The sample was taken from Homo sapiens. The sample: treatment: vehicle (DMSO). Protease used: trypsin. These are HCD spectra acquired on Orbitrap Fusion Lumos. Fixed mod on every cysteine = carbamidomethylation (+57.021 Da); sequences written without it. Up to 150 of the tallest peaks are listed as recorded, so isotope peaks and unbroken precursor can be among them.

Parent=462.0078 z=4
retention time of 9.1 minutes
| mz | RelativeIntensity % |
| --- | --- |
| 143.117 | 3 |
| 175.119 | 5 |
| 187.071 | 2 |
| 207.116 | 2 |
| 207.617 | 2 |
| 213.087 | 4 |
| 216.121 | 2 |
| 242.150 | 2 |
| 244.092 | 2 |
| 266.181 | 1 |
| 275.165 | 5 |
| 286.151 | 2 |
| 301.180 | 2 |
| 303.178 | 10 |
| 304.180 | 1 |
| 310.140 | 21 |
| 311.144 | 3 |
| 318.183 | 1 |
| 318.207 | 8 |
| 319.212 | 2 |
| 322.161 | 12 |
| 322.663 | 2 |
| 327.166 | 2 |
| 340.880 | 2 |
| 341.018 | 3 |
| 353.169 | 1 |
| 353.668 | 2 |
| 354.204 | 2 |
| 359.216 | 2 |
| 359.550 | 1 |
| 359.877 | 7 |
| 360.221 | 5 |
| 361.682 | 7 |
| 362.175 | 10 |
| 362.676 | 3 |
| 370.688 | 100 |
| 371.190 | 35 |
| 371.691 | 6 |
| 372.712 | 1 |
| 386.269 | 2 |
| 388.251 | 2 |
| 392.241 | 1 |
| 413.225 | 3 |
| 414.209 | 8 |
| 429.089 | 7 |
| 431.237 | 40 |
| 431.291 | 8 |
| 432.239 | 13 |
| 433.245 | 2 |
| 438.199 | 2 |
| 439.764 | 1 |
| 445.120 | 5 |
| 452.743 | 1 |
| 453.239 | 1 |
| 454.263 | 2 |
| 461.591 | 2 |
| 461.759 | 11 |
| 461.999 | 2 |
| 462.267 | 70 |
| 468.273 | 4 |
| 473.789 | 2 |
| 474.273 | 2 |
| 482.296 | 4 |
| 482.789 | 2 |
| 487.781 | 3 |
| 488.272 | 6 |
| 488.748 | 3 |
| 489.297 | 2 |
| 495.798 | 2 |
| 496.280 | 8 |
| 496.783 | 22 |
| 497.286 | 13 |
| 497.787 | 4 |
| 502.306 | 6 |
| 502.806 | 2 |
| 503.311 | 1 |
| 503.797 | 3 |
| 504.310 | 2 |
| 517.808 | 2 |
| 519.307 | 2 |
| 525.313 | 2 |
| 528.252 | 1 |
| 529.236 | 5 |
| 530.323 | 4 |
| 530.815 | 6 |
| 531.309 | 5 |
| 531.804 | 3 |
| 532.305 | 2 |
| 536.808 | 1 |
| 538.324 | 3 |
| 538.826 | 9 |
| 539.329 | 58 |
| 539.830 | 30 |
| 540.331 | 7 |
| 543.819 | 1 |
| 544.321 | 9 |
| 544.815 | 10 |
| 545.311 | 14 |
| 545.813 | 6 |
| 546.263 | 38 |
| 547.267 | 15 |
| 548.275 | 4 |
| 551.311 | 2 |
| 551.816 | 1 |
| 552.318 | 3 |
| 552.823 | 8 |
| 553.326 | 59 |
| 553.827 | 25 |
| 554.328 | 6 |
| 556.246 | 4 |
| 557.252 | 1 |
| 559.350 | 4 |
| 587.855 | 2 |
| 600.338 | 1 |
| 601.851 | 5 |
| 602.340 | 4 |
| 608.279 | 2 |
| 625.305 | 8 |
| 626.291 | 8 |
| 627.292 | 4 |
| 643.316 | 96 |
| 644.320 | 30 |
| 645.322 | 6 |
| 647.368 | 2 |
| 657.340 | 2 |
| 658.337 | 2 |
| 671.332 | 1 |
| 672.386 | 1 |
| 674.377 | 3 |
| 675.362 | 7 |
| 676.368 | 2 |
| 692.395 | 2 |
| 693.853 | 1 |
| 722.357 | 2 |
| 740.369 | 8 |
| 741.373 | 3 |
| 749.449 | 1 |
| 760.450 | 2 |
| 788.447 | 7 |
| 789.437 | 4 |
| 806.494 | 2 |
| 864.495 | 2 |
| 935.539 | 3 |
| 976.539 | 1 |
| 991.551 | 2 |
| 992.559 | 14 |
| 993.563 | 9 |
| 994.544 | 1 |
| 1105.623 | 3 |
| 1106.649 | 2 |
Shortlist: unassigned